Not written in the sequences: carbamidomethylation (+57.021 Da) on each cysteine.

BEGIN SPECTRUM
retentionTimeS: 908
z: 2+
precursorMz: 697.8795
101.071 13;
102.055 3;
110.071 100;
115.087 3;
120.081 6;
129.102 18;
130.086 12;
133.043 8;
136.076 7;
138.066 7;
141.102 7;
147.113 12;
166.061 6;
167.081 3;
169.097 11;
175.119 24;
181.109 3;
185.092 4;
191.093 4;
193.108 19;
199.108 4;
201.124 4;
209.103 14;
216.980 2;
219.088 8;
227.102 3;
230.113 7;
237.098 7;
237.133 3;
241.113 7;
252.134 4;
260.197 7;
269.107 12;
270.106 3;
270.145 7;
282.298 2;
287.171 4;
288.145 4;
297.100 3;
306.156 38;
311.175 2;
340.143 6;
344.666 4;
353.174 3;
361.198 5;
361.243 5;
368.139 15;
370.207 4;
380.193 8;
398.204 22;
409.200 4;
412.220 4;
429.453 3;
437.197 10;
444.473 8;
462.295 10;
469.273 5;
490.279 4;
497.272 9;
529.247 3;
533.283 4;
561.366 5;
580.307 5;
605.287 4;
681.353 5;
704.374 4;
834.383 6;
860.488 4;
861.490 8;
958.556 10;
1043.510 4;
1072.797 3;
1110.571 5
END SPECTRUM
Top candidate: PAHMPATQVTTLK, 99%
PTMs: none
Monoisotopic mass: 1393.7388 Da
Matched intensity: 62%
Bond coverage: 10 of 12
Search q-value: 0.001
From protein: Mitochondrial-processing peptidase subunit beta (CLF_101625, G7Y663)
Protein positions: 34-46
Species: Clonorchis sinensis
Precursor neutral mass: 1393.744 Da
Specificity: one end was not made by the enzyme
Residues whose order the peaks leave open: P1-A2, T7-Q8
Assignments: 110.071 imm H, 306.156 b3, 398.204 int(PATQ), 129.102 y1-H2O, 209.103 int(AH), 101.071 imm Q, 130.086 y1-NH3, 269.107 int(HM), 147.113 y1, 169.097 b2, 958.556 y9, 462.295 y4, 437.197 b4, 497.272 int(PATQV), 861.490 y8, 141.102 a2, 230.113 int(TQ), 241.113 int(HM-CO), 260.197 y2, 270.145 int(PAT), 834.383 b8, 340.143 int(AHM), 361.243 y3, 561.366 y5, 201.124 int(VT), 409.200 a4, 252.134 int(PAT-H2O), 344.666 b7-H2O++, 605.287 b6, 288.145 b3-H2O, 181.109 int(AH-CO)

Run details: The study covers Rattus norvegicus and Clonorchis sinensis. Sample details: time: adult stage. Protease: trypsin. Spectra from LTQ Orbitrap Elite.